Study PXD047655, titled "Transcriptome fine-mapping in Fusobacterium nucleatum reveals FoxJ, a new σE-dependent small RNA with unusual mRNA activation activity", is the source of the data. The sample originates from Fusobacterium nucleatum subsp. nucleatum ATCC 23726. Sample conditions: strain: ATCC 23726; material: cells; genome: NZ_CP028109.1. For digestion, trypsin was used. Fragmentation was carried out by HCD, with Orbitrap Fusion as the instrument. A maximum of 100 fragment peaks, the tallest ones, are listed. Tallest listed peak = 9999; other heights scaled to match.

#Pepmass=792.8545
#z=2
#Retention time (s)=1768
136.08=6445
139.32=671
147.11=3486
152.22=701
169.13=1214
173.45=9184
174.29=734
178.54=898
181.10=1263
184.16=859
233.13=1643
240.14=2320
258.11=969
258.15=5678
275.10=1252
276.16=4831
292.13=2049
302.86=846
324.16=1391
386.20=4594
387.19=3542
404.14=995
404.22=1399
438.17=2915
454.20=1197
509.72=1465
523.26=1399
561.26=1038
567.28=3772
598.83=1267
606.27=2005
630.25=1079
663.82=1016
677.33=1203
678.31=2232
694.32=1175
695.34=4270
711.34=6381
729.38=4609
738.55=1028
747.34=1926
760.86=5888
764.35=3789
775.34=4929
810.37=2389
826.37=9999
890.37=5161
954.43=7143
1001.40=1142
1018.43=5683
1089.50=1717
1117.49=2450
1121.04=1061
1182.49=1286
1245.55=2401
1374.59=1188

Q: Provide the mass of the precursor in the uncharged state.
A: 1583.694 Da. Working: subtract the proton mass 1.00728 from the m/z, then multiply by 2.

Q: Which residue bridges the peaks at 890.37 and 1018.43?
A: The interval measures 128.06 and matches glutamine (Q), residue mass 128.06.

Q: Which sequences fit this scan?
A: M[Oxidation]LNREDN[Deamidated]QYQEK
Match confidence: 99%

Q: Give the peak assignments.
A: 136.08 [imm. Y]; 147.11 [y1]; 233.13 [a2]; 258.11 [internal QE]; 258.15 [y2-H2O]; 276.16 [y2]; 292.13 [internal QY]; 386.20 [y3-H2O]; 387.19 [y3-NH3]; 404.22 [y3]; 509.72 [b8++]; 567.28 [y4]; 677.33 [y5-H2O]; 678.31 [y5-NH3]; 695.34 [y5]; 711.34 [b6-CH4SO]; 760.86 [precursor-CH4SO++]; 775.34 [b6]; 810.37 [y6]; 826.37 [b7-CH4SO]; 890.37 [b7]; 954.43 [b8-CH4SO]; 1001.40 [b8-NH3]; 1018.43 [b8]; 1117.49 [b9-CH4SO]; 1245.55 [b10-CH4SO]; 1374.59 [b11-CH4SO]

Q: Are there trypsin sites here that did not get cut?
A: Yes, 1; the enzyme did not cut after R4.

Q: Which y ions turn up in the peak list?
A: y1, y2, y3, y4, y5 and y6.

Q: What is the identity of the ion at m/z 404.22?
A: m/z 404.22 is assigned as y3, that is, the last 3 residues (QEK), charge 1+.

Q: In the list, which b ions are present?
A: b6, b7 and b8.